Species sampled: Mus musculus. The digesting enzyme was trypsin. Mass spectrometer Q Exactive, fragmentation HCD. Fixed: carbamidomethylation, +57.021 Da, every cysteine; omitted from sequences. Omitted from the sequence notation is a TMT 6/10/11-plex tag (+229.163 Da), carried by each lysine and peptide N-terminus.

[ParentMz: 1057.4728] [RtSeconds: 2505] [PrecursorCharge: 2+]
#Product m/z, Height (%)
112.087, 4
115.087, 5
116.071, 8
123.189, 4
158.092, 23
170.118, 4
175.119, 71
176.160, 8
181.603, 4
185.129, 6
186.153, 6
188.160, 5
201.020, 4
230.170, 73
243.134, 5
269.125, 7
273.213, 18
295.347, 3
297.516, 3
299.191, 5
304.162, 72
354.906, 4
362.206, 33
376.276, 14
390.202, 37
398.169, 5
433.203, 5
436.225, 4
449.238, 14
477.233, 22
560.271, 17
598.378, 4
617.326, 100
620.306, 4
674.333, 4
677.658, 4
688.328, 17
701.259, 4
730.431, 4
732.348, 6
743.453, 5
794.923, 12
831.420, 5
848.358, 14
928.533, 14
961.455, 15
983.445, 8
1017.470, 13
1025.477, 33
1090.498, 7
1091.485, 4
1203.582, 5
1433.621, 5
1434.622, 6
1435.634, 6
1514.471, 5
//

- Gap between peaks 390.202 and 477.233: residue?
  The two peaks differ by 87.031; this matches serine (S), residue mass 87.032.

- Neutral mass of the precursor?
  (m/z − 1.00728) × 2 = 2112.931 Da.

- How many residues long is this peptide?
  15 residues.

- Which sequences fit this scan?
  CSM[Oxidation]QCLEEVDALEER (prob. 99%)

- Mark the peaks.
  m/z 112.087: R-NH3 immonium
m/z 158.092: y1-NH3
m/z 175.119: y1
m/z 185.129: int. AL
m/z 230.170: intact tag
m/z 243.134: int. LE
m/z 304.162: y2
m/z 362.206: a1
m/z 390.202: b1
m/z 433.203: y3
m/z 449.238: a2
m/z 477.233: b2
m/z 560.271: b3-CH4SO
m/z 617.326: y5
m/z 688.328: b4-CH4SO
m/z 732.348: y6
m/z 831.420: y7
m/z 848.358: b5-CH4SO
m/z 1025.477: prec-CH4SO^2
m/z 1433.621: b10-CH4SO
m/z 1434.622: b10-CH4SO+i
m/z 1435.634: b10-CH4SO+2i

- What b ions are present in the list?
  b1 and b2.